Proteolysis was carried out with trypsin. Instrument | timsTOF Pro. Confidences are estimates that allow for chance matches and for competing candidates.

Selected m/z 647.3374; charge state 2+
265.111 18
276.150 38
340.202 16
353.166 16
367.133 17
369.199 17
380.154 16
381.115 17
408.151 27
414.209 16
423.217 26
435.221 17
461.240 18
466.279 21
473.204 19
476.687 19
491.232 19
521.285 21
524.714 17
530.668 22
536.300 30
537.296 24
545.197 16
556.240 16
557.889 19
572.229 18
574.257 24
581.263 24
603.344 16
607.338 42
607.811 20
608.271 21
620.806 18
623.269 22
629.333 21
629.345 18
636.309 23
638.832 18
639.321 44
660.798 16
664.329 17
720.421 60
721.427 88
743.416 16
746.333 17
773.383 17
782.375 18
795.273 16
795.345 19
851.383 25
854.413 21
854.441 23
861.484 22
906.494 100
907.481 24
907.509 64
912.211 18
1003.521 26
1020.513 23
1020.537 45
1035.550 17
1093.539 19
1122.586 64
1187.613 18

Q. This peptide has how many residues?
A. 11 residues in total.

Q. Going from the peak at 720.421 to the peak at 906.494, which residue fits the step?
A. For a gap of 186.073, the match is tryptophan (W), with residue mass 186.079.

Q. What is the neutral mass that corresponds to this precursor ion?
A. Take the m/z, subtract 1.00728, multiply what remains by 2, and you get 1292.660 Da.

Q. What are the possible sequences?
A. ATTNWIALFEK, firm

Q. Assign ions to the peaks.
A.
  276.150 y2
  423.217 y3
  536.300 y4
  607.338 y5
  720.421 y6
  906.494 y7
  1020.537 y8
  574.257 b5
  1003.521 y8-NH3
  556.240 b5-H2O
  854.441 b8-NH3
  638.832 prec-NH3²⁺
  414.209 internal-NWI